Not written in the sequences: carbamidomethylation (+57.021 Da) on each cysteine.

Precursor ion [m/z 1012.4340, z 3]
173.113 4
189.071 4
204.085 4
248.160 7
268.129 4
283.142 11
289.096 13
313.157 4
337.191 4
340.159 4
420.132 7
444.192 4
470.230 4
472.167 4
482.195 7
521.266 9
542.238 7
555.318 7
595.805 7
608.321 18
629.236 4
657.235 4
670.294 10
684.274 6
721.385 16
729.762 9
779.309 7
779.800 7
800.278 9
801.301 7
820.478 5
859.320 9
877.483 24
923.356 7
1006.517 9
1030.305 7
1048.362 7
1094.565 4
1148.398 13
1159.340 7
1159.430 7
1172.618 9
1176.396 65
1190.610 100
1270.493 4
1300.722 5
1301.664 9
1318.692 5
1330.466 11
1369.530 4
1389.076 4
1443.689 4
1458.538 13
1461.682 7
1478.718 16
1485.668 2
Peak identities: 1190.61 (y11), 1176.40 (b10), 877.48 (y8), 721.39 (y6), 1478.72 (y13), 1458.54 (b13), 289.10 (internal CQ), 1148.40 (a10), 283.14 (internal PGQ), 1330.47 (b12), 800.28 (b7), 1006.52 (y9), 521.27 (y4), 729.76 (b13++), 859.32 (b15++), 1172.62 (y11-H2O), 1301.66 (y12-NH3), 248.16 (y2), 420.13 (b4), 542.24 (internal PGQVC), 595.81 (y11++), 779.31 (b14++), 923.36 (b16++), 1030.31 (b9-NH3), 1159.34 (b10-NH3), 1461.68 (y13-NH3), 1318.69 (y12), 189.07 (b2)
Proposed sequence: GMACQDHSCEPGQVCQPSEGVLSCITK
Estimated confidence: almost certain
Modifications: only the fixed ones | Precursor mass error: +3.0 ppm | Intensity explained: 73% | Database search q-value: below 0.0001

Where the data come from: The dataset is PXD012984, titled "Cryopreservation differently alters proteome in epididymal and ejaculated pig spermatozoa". Species sampled: Sus scrofa domesticus. Sample conditions: material: spermatozoa. Protease used: trypsin. The spectra were recorded on TripleTOF 5600.